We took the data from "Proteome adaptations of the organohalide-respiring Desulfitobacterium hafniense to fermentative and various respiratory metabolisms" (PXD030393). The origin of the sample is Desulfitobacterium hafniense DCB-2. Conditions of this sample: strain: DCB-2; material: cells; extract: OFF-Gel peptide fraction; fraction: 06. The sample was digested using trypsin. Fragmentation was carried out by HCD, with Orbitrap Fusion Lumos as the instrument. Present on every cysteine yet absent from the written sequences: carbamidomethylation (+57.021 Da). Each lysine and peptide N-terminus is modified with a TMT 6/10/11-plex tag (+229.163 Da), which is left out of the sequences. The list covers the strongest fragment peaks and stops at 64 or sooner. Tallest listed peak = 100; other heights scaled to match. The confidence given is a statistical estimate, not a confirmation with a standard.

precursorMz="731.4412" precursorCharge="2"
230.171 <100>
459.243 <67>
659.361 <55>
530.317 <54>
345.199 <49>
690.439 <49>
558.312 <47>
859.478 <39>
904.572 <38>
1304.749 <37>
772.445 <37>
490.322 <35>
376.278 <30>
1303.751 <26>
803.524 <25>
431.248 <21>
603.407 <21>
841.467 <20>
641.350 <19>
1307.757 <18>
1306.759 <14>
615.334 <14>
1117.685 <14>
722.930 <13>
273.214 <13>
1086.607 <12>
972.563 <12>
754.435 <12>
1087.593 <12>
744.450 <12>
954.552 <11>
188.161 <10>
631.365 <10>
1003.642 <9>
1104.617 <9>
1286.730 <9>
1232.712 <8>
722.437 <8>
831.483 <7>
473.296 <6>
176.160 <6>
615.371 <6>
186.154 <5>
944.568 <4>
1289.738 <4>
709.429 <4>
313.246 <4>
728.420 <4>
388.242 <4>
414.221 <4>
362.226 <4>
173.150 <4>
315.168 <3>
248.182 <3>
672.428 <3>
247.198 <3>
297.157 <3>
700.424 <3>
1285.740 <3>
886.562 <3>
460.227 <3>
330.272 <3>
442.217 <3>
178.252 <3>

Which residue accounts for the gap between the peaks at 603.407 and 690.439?
A residue mass of 87.032, that of serine (S), matches the observed gap of 87.032.

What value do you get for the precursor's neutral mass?
M = (m/z − 1.00728) × 2 = 1460.868 Da.

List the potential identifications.
1) DNVTLSLNK: 99%

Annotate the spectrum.
376.278 y1 +K; 490.322 y2 +N; 603.407 y3 +L; 690.439 y4 +S; 803.524 y5 +L; 904.572 y6 +T; 1003.642 y7 +V; 1117.685 y8 +N; 345.199 b1 +D; 459.243 b2 +N; 558.312 b3 +V; 659.361 b4 +T; 772.445 b5 +L; 859.478 b6 +S; 972.563 b7 +L; 1086.607 b8 +N; 473.296 y2-NH3; 672.428 y4-H2O; 886.562 y6-H2O; 442.217 b2-NH3; 641.350 b4-H2O; 754.435 b5-H2O; 841.467 b6-H2O; 954.552 b7-H2O; 431.248 a2; 530.317 a3; 631.365 a4; 744.450 a5; 831.483 a6; 944.568 a7; 722.437 parent-H2O^2; 722.930 parent-NH3^2; 297.157 internal NVT-H2O; 315.168 internal NVT; 230.171 intact tag

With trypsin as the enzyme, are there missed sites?
It has none.

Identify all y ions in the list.
y1, y2, y3, y4, y5, y6, y7 and y8.

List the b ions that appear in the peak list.
b1, b2, b3, b4, b5, b6, b7 and b8.